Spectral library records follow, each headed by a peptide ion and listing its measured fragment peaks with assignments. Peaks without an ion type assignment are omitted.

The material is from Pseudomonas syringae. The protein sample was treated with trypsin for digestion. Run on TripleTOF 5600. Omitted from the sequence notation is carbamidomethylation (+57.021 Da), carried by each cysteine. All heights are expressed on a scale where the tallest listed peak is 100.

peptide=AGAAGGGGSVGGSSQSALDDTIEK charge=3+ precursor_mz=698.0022
(200.100, 15%) (b3), (271.145, 11%) (b4), (276.160, 11%) (y2), (328.159, 9%) (b5), (389.239, 9%) (y3), (568.246, 22%) (b9-H2O), (586.261, 9%) (b9), (587.307, 9%) (y5-H2O), (605.321, 24%) (y5), (667.316, 20%) (b10-H2O)
(685.323, 27%) (b10), (720.341, 73%) (y6), (781.359, 9%) (b12-H2O), (799.358, 12%) (b12), (833.434, 100%) (y7), (868.382, 18%) (b13-H2O), (886.402, 17%) (b13), (904.458, 57%) (y8), (955.432, 17%) (b14-H2O), (973.415, 13%) (b14)
(973.498, 12%) (y9-H2O), (991.496, 97%) (y9), (1101.470, 10%) (b15), (1101.529, 15%) (y10-H2O), (1119.531, 16%) (y10), (1170.520, 31%) (b16-H2O), (1188.564, 19%) (y11-H2O), (1241.543, 16%) (b17-H2O), (1259.571, 10%) (b17), (1407.659, 22%) (y14)
Estimated probability: 99%

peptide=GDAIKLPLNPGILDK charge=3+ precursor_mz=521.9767
(129.101, 8%) (y1-H2O), (145.059, 5%) (a2), (173.054, 3%) (b2), (216.100, 2%) (a3), (244.090, 11%) (b3), (262.141, 6%) (y2), (325.190, 3%) (PLN internal), (339.162, 3%) (b4-H2O), (357.173, 5%) (b4), (375.223, 9%) (y3)
(426.307, 5%) (AIKL internal), (485.271, 3%) (b5), (496.273, 9%) (PGILD internal), (516.309, 5%) (precursor-NH3^3+), (545.333, 9%) (y5), (580.345, 8%) (b6-H2O), (598.354, 22%) (b6), (624.372, 3%) (y6-H2O), (642.382, 100%) (y6), (695.408, 10%) (b7)
(739.403, 2%) (y7-NH3), (756.427, 5%) (y7), (790.469, 2%) (b8-H2O), (808.504, 15%) (b8), (905.503, 4%) (b9-NH3), (922.529, 10%) (b9), (966.564, 20%) (y9), (1079.649, 2%) (y10), (1207.737, 10%) (y11), (1320.838, 11%) (y12)
(1391.883, 12%) (y13)
Estimated probability: 99%

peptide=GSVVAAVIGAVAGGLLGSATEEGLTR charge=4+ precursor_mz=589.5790
(226.120, 26%) (b3-H2O), (242.146, 12%) (VAA internal), (244.130, 21%) (b3), (299.172, 15%) (GAVA internal), (341.217, 14%) (VVAA internal), (343.194, 12%) (b4), (389.244, 7%) (y3), (414.233, 7%) (b5), (446.268, 44%) (y4), (457.278, 8%) (a6)
(467.254, 13%) (b6-H2O), (485.275, 15%) (b6), (566.337, 12%) (b7-H2O), (575.312, 54%) (y5), (584.336, 14%) (b7), (704.352, 46%) (y6), (754.445, 10%) (b9), (805.406, 59%) (y7), (825.479, 16%) (b10), (858.419, 8%) (y8-H2O)
(876.436, 26%) (y8), (945.458, 11%) (y9-H2O), (963.477, 22%) (y9), (1002.471, 24%) (y10-H2O), (1020.491, 100%) (y10), (1115.567, 11%) (y11-H2O), (1133.568, 22%) (y11), (1360.688, 7%) (y14)
Estimated probability: 99%